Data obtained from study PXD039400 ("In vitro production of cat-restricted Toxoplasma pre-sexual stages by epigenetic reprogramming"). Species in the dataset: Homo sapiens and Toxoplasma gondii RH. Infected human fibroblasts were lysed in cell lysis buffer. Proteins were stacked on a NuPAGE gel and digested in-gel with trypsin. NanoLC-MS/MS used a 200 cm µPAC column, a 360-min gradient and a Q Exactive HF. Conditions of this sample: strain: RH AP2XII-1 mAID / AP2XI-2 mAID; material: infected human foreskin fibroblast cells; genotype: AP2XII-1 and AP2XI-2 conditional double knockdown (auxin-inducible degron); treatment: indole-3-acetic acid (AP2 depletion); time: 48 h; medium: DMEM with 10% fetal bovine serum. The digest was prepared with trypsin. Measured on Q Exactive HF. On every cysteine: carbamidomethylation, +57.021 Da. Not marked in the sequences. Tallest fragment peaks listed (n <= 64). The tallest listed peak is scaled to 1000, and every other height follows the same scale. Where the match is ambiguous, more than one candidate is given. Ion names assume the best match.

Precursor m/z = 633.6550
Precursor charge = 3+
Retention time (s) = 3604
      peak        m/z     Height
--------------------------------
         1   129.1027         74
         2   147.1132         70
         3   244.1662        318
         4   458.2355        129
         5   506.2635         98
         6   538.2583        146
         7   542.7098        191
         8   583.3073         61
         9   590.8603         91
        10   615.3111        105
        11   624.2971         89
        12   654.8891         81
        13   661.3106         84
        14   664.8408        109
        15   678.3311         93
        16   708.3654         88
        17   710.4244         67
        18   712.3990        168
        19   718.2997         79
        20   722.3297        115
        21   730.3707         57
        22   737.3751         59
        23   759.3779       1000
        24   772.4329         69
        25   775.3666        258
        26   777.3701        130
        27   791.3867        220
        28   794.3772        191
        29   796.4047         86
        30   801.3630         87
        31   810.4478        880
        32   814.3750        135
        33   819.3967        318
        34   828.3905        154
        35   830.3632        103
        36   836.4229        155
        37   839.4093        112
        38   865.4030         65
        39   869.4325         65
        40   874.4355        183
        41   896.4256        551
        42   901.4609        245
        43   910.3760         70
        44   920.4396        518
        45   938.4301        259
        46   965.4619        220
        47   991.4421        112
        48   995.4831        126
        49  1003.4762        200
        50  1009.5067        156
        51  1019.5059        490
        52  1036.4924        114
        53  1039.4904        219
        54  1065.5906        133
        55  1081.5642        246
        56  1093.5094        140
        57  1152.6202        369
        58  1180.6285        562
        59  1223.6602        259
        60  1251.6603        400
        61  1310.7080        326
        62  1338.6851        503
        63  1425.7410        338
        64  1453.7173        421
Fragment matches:
129.10	y1-H2O
147.11	y1
244.17	y2
590.86	y11²⁺
654.89	y12²⁺
712.40	y13²⁺
722.33	b14²⁺
819.40	b16-H2O²⁺
828.39	b16²⁺
Best hit: DSDSADQSEGRPVVLVPK (0.90)
PTMs: none
Elemental formula: C79H131N23O31
Precursor mass error: +2.6 ppm
Share of listed intensity explained: 10%
Bonds covered: 6 of 17
Neutral mass: 1897.943 Da